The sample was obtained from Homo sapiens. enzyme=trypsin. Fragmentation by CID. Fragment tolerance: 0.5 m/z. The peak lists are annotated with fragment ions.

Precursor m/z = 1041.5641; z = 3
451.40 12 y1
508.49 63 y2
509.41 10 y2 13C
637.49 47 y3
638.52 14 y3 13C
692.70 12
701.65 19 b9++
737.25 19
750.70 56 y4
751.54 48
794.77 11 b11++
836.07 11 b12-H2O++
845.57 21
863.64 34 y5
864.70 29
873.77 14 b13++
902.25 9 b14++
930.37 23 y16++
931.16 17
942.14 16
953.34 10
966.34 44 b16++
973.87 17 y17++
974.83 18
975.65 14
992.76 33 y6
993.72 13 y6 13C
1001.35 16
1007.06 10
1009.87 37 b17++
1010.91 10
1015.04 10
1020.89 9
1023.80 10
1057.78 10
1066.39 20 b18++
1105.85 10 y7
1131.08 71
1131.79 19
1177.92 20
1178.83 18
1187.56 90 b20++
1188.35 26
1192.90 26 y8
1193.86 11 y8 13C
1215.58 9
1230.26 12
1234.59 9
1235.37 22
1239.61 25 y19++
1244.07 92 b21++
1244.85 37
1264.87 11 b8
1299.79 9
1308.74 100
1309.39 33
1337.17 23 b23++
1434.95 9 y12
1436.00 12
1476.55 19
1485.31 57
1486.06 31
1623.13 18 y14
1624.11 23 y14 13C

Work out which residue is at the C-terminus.
Lysine, written K.

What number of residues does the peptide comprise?
A total of 24 residues.

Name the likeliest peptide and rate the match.
WNTEDK[TMTpro]VSHVSTGGGASLELLEGK[TMTpro]
Reliability: 0.99

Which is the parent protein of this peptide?
Phosphoglycerate kinase 1 (PGK1, P00558), residues 383 to 406; number of other genes with the same peptide: 1.

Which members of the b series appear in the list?
b8, b9, b11, b13, b14, b16, b17, b18, b20, b21 and b23.

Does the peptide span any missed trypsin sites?
1 missed: after K6.